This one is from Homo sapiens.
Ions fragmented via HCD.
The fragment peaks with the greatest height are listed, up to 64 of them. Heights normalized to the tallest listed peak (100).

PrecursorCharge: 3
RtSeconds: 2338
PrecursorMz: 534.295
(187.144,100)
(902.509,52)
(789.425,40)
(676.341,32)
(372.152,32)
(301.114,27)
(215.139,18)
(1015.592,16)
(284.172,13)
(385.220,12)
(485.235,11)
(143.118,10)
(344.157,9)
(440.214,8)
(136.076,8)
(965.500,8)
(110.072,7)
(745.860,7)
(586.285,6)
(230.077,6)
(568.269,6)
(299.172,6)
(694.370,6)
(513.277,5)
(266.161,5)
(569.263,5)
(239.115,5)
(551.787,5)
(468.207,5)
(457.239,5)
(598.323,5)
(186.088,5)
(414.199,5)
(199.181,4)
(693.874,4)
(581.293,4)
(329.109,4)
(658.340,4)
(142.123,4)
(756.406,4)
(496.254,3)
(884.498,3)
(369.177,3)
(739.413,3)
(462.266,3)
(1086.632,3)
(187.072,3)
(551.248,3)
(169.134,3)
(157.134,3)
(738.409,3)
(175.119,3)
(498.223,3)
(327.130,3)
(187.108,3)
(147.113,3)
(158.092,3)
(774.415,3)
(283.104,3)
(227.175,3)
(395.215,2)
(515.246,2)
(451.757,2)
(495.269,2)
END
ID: TLADNAIIIYQTHK
Estimated confidence: near certain, 99%
Close rivals: -
Modifications: none; Molecular formula: C72H117N19O22; Monoisotopic mass: 1599.8621 Da; Matched intensity: 77%; From protein: Ceramide transfer protein (CERT1, Q9Y5P4); Taxon: Homo sapiens; Measured neutral mass: 1599.863 Da; Stretches of unproven order: T1-L2, A3-N5
Matched peaks: 110.07 imm(H); 136.08 imm(Y); 147.11 y1; 158.09 NA-CO internal; 186.09 NA internal; 187.07 AD internal; 187.14 a2; 199.18 II-CO internal; 215.14 b2; 227.18 II internal; 230.08 DN internal; 239.12 TH internal; 266.16 y2-H2O; 284.17 y2; 299.17 NAI internal; 301.11 ADN internal; 372.15 ADNA internal; 385.22 y3; 395.22 y6 2+; 414.20 LADN internal; 451.76 y7 2+; 495.27 y4-H2O; 496.25 y4-NH3; 498.22 b5-NH3; 513.28 y4; 515.25 b5; 568.27 b6-H2O; 586.29 b6; 676.34 y5; 693.87 y12 2+; 694.37 y12 2+ 13C; 789.43 y6; 884.50 y7-H2O; 902.51 y7; 1015.59 y8; 1086.63 y9